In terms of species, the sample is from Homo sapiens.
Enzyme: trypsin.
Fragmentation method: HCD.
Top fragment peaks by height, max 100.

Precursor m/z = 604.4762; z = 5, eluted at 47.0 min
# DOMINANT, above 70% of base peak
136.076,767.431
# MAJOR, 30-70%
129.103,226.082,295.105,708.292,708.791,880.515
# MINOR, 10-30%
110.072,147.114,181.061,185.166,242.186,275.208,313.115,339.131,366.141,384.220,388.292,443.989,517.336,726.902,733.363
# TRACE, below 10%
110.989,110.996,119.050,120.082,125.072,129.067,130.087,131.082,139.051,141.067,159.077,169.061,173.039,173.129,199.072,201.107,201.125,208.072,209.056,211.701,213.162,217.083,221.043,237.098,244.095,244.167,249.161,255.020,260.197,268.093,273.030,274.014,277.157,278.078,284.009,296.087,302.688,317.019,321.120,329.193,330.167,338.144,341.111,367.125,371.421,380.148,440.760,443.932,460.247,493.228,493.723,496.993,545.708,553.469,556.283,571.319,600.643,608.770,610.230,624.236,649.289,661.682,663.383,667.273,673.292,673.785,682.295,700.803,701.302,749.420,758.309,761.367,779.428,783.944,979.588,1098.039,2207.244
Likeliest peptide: ENSAN(deam)C(cam)PMMHQEHEELTVLYSELKK (fair); or ENSANC(cam)PMMHQ(deam)EHEELTVLYSELKK (speculative); or ENSANC(cam)PMMHQEHEELTVLYSELKK selected as M+1 (speculative)
Organism: Homo sapiens
Precursor neutral mass: 3017.345 Da
Ions assigned (best match):
y1 147.11
y2 275.21
y3 388.29
y4 517.34
y5^2 302.69
y6 767.43
y6^2 384.22
y7 880.52
y7^2 440.76
y8 979.59
y16^3 661.68
b2 244.10
y1-18 129.10
y1-17 130.09
y6-18 749.42
b2-18 226.08
b3-18 313.12
internal SEL 330.17
internal YSE 380.15
internal LYSE 493.23
imm. H 110.07
imm. Y 136.08